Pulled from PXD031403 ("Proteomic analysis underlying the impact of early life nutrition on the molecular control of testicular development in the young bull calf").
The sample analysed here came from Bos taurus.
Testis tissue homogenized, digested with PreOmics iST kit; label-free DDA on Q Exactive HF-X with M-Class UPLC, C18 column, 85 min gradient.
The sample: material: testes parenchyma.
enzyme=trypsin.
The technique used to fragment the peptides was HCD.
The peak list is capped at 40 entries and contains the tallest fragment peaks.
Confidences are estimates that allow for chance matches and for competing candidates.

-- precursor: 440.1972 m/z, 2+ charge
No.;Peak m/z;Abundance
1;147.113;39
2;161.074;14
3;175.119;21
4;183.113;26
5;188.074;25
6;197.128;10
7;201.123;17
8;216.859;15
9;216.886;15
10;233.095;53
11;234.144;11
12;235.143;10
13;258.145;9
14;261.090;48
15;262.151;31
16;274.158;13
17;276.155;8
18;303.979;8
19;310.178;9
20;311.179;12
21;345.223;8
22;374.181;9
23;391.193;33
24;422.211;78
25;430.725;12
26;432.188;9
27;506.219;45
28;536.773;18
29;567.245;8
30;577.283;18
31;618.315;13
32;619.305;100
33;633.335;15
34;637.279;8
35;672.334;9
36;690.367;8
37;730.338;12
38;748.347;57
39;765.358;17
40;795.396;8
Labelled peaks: 175.119 y(1) +R, 262.151 y(2) +S, 391.193 y(3) +E, 506.219 y(4) +D, 619.305 y(5) +I, 748.347 y(6) +E, 261.090 b(2) +ME, 730.338 y(6)-H2O, 233.095 a(2)
Suggested sequence: MEIDESR (99%)
PTMs: none
Formula: C34H58N10O15S
Calculated monoisotopic mass: 878.3804 Da
Precursor error: -0.6 ppm
Matched intensity: 46%
Protein: EPM2A interacting protein 1 (EPM2AIP1, A0AAA9T2N9)
Taxon: Bos taurus
Neutral mass: 878.380 Da
Order not shown by the fragments: none